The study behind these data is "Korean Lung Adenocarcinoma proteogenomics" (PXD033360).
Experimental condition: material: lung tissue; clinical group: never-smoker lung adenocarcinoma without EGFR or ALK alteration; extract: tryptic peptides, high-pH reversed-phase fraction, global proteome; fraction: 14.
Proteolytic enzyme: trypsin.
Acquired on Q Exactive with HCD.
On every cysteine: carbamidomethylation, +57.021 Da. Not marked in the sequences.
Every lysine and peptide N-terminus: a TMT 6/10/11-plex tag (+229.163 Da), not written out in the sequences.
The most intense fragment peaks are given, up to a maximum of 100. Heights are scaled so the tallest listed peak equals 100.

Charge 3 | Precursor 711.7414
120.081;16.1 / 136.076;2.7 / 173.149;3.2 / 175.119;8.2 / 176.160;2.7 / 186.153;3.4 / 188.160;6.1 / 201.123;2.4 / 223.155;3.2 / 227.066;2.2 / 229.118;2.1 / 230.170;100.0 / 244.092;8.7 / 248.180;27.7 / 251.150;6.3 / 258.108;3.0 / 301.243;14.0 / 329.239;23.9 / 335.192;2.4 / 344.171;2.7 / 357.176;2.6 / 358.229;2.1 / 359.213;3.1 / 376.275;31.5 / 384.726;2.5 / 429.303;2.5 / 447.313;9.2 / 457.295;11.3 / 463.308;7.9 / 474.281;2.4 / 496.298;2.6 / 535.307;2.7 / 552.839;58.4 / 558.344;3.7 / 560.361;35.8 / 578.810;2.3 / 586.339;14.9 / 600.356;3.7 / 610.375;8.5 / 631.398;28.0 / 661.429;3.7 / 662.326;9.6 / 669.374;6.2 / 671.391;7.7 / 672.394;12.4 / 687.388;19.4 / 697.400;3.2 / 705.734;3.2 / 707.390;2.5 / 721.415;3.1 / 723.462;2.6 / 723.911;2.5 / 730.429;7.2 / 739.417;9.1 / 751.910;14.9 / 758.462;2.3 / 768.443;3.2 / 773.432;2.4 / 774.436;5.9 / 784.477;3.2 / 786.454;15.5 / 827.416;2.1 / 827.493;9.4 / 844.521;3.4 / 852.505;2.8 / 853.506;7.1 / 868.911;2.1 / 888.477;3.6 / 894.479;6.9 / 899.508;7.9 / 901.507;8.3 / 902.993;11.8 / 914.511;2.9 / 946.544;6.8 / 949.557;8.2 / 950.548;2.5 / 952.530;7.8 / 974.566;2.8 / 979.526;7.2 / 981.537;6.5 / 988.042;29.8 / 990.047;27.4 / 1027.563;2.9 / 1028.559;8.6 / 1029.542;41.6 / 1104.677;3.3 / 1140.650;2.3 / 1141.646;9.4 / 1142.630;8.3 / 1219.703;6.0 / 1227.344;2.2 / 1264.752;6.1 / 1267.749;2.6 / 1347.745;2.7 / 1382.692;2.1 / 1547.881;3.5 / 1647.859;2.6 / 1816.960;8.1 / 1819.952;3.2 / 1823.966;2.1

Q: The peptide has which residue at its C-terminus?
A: Lysine, K.

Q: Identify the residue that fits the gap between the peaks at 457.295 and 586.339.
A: The gap amounts to 129.044; the matching residue is glutamine (Q) with deamidation at residue mass 129.043.

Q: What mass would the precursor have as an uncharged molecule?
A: The calculation (m/z − 1.00728) × 3 returns 2132.202 Da.

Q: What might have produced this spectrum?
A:
* VQQ(+0.98)TVQDLFGRAPSK (high)

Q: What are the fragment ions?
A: 376.28 y1, 463.31 y2, 560.36 y3, 631.40 y4, 844.52 y6, 496.30 y7^2, 1104.68 y8, 552.84 y8^2, 1219.70 y9, 1347.75 y10, 723.91 y11^2, 1547.88 y12, 774.44 y12^2, 902.99 y14^2, 329.24 b1, 457.30 b2, 586.34 b3, 687.39 b4, 786.45 b5, 914.51 b6, 1029.54 b7, 1142.63 b8, 751.91 b11^2, 223.16 y2-H2O^2, 827.49 y6-NH3, 974.57 y7-NH3, 894.48 y14-NH3^2, 669.37 b4-H2O, 768.44 b5-H2O, 301.24 a1, 429.30 a2, 558.34 a3, 758.46 a5, 705.73 p-H2O^3, 201.12 internal TV, 229.12 internal DL, 244.09 internal QD, 258.11 internal QQ(+0.98), 357.18 internal QDL, 474.28 internal LFGR, 120.08 imm(F), 230.17 whole tag

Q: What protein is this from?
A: Stress-70 protein, mitochondrial (HSPA9, P38646), residues 395 to 409.